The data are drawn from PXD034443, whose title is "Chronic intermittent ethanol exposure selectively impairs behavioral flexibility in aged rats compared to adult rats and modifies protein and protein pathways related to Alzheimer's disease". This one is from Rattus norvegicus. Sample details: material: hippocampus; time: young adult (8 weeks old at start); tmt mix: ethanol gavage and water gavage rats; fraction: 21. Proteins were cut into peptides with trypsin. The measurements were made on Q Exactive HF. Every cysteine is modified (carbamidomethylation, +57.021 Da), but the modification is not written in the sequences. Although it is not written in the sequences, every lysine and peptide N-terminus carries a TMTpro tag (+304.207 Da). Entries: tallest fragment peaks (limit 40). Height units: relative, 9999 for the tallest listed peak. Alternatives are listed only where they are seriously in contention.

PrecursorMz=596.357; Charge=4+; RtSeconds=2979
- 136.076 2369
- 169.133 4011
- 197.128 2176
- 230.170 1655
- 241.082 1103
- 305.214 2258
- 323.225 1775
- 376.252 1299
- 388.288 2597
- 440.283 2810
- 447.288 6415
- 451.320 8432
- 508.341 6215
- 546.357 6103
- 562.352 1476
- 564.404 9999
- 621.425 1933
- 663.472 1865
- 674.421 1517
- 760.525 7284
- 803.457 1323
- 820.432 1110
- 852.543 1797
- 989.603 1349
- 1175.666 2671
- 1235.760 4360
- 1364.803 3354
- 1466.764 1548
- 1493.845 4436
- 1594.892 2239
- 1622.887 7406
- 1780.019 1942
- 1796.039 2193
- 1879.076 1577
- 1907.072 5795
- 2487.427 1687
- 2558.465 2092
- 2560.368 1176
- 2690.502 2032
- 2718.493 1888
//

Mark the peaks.
169.133  PV-CO internal
197.128  PV internal
305.214  intact tag
376.252  b1
447.288  b2
451.320  y1
546.357  b3
562.352  EK internal
564.404  y2
663.472  y3
674.421  b4
760.525  y4
803.457  b5
820.432  EKEE internal
1235.760  b6
1364.803  b7
1493.845  b8
1594.892  a9
1622.887  b9

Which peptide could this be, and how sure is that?
AAVQEKEEEPVIK (99%)

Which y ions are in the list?
y1, y2, y3 and y4.

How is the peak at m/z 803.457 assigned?
The m/z 803.457 peak is b5, meaning the first 5 residues (AAVQE), charge 1+.

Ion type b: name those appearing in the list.
b1, b2, b3, b4, b5, b6, b7, b8 and b9.

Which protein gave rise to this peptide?
Autophagy related 2B (Atg2b, F1MAF8), residues 1498 to 1510 (shared; other genes: 1).